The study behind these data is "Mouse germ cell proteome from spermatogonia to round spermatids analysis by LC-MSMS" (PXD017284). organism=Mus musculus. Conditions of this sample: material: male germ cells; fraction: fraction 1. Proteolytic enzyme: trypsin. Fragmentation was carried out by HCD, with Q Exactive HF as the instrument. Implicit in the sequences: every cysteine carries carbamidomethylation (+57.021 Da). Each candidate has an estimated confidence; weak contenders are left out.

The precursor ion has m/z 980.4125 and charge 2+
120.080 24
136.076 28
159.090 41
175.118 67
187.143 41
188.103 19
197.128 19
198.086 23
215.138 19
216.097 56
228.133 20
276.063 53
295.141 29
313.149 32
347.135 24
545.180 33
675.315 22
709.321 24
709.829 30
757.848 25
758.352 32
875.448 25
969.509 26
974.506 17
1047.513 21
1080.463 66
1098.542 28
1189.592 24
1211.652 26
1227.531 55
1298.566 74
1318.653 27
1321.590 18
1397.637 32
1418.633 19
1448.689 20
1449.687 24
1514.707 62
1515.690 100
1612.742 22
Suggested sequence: DCWTVAFGNAYNQEER (good, 90%)
Error: -5.8 ppm; Order not shown by the fragments: D1-C2, W3-T4, G8-E15
Ions assigned: 120.080 = imm. F, 136.076 = imm. Y, 159.090 = imm. W, 175.118 = y1, 276.063 = b2, 545.180 = b4-18, 1080.463 = y9, 1227.531 = y10, 1298.566 = y11, 1397.637 = y12
Probable co-eluting peptide: NTMYMQNTVSLEEELR, charge 2, m/z 979.45; its peaks: 216.097 = b2, 347.135 = b3, 974.506 = y8, 1189.592 = y10, 1448.689 = y12